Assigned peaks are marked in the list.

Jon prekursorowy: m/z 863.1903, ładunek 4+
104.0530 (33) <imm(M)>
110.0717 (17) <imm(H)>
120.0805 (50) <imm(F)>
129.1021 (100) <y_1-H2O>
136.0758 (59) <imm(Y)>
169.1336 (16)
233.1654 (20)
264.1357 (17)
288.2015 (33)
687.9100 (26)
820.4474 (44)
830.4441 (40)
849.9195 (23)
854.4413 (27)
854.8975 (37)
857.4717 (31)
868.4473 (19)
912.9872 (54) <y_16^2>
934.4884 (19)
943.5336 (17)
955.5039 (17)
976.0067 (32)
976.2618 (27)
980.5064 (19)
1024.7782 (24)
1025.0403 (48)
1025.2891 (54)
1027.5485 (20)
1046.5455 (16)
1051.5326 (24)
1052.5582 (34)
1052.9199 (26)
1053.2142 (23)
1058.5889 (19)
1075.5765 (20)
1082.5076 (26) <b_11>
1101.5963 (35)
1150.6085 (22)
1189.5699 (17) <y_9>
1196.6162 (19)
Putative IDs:
1) LLGEGGFAYSSLAMVEPGIVGVLYEENQEHIK (0.60)
2) none of these (0.40)
Neutral mass: 3448.732 Da

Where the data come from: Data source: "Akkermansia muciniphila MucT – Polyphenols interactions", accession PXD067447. The analysed material came from Akkermansia muciniphila ATCC BAA-835. Sample details: strain: MucT (ATCC BAA-835); material: cells; medium: basal medium; treatment: vehicle control; time: 21 h. The proteins underwent trypsin digestion. Mass spectrometer: Orbitrap Exploris 480. Fragmentation method: HCD.